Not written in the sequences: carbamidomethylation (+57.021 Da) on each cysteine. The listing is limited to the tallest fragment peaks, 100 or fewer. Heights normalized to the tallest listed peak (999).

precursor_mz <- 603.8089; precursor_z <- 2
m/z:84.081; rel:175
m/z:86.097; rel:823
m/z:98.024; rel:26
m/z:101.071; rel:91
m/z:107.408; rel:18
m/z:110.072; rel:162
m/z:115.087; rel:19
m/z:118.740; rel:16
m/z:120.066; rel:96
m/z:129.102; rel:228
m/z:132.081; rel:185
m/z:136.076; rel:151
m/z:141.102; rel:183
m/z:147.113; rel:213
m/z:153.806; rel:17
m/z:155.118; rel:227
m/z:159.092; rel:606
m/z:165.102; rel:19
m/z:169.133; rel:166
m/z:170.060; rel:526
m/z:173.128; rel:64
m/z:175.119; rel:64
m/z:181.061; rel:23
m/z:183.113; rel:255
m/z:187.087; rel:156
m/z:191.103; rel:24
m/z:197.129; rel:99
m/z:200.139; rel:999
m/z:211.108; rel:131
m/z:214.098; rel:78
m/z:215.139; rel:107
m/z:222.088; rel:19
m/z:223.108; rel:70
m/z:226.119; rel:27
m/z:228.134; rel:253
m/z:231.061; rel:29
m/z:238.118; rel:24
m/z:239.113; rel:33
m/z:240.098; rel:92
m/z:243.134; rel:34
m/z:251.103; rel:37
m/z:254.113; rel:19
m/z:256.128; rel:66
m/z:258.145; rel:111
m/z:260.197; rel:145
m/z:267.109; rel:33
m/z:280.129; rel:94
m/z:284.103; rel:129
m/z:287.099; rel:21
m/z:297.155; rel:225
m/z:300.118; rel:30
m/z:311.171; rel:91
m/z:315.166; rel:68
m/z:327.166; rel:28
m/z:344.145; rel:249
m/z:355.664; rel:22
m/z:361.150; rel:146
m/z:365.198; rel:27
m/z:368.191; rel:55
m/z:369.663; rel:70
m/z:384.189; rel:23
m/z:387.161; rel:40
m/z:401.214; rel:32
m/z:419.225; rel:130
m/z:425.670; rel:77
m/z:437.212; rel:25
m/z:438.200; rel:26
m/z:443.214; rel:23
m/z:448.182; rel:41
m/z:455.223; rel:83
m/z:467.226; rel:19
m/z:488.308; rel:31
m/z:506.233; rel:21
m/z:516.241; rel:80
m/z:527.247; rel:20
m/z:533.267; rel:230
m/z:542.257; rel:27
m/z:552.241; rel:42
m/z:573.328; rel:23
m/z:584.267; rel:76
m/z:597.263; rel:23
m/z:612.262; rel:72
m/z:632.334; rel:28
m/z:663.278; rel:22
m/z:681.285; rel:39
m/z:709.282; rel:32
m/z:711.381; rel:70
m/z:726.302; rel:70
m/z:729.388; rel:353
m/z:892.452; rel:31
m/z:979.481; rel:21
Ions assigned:
147.113  y1
419.225  y4
533.267  y5
632.334  y6
729.388  y7
365.198  y7(2+)
892.452  y8
979.481  y9
228.134  b2
315.166  b3
129.102  y1-18
258.145  y2-17
401.214  y4-18
516.241  y5-17
711.381  y7-18
211.108  b2-17
297.155  b3-18
200.139  a2
311.171  internal PVN
368.191  internal PVNG
387.161  internal NGSQ
455.223  internal PVNGS
84.081  imm(K-17)
86.097  imm(L/I)
101.071  imm(Q)
136.076  imm(Y)
Sequences that fit: {"NISYPVNGSQK": "99%"}
Mods: none; Mass error: -0.7 ppm; Bonds covered: 7 of 10; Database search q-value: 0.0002; Source protein: Small ribosomal subunit protein eS6A (RPS6A, P0CX37); Position in protein: 4-14; Taxon: Saccharomyces cerevisiae

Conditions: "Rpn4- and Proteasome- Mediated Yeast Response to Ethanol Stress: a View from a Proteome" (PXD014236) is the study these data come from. Source species: Saccharomyces cerevisiae. Baker's yeast strains (wild type, RPN4 deletion, and reduced-proteasome PRE1 promoter mutant) were exposed briefly to ethanol. The proteomes were compared to see how the ubiquitin-proteasome system and Rpn4 shape the ethanol stress response. Digestion: trypsin. Spectra from Q Exactive HF.